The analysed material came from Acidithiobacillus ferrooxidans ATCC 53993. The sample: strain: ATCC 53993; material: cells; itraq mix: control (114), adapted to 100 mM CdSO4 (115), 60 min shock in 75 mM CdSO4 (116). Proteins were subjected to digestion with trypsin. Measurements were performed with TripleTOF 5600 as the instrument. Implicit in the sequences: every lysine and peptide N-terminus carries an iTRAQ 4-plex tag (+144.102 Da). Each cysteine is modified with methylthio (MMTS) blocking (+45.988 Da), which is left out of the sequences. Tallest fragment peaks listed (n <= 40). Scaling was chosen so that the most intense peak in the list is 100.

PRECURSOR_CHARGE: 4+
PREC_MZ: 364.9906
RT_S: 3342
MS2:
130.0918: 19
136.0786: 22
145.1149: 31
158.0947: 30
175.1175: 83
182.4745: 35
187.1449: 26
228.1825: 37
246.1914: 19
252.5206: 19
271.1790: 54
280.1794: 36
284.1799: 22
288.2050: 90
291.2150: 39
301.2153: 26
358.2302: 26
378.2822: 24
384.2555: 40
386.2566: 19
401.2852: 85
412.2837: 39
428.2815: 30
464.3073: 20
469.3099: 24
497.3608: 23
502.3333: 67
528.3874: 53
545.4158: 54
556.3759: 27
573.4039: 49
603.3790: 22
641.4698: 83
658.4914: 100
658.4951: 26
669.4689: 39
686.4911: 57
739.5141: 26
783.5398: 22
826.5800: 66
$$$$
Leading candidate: RKLPATTLLR
Conf.: 0.99
Mods: only the fixed ones
Elemental formula: C60[13C]6H121N19[15N]2O15
Monoisotopic mass: 1455.9493 Da
Explained intensity: 53%
Backbone bonds with an ion: 9 of 9
Protein match: DNA-directed RNA polymerase subunit beta (rpoB, B5ELX2)
Protein's organism: Acidithiobacillus ferrooxidans
Neutral mass: 1455.933 Da
Stretches of unproven order: none
Explained peaks: y2 at 288.2050, y3 at 401.2852, y1 at 175.1175, y4 at 502.3333, b3 at 686.4911, y2-17 at 271.1790, a2 at 545.4158, b2 at 573.4039, y3-17 at 384.2555, b3-17 at 669.4689, y1-17 at 158.0947, b9(3+) at 428.2815, b2-17 at 556.3759, a3 at 658.4951, b1 at 301.2153, b6-18(2+) at 469.3099, y5 at 603.3790, b4 at 783.5398, y9(3+) at 386.2566